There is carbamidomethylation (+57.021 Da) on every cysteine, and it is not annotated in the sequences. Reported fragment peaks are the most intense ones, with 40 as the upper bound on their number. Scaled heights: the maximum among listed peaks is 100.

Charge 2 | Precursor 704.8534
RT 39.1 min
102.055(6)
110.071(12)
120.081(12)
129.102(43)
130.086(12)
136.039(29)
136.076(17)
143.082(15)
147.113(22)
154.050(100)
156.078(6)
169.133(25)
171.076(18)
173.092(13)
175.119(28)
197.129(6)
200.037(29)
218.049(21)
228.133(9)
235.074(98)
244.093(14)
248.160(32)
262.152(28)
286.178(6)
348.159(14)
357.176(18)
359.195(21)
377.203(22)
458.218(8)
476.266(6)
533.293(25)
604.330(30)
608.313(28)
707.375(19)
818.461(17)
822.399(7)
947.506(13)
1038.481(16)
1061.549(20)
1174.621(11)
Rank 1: SM[Oxidation]INELTAGVETK, 99%
Modifications: oxidation on M2; Chemical formula: C58H101N15O23S; Monoisotopic mass: 1407.6915 Da; Explained intensity: 51%; Backbone bonds with an ion: 10 of 12; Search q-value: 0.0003; From protein: Uncharacterized protein (PHATRDRAFT_54686, B7G2A6); Taxon: Phaeodactylum tricornutum; Order not fixed by the main ion series: S1-M2, L6-T7
Peak annotations:
- immonium E, 102.06
- y1-18, 129.10
- y1-17, 130.09
- y1, 147.11
- b2-64, 171.08
- AGV internal, 228.13
- b2, 235.07
- y2, 248.16
- LTA internal, 286.18
- b3, 348.16
- INE internal, 357.18
- y3-18, 359.20
- y3, 377.20
- y4, 476.27
- y5, 533.29
- y6, 604.33
- y8, 818.46
- y9, 947.51
- y10, 1061.55
- y11, 1174.62

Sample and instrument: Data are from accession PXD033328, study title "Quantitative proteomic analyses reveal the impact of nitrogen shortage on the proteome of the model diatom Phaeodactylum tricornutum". The sample material stems from Phaeodactylum tricornutum. The proteins underwent trypsin digestion. Precursors were fragmented using HCD; instrument: Q Exactive HF.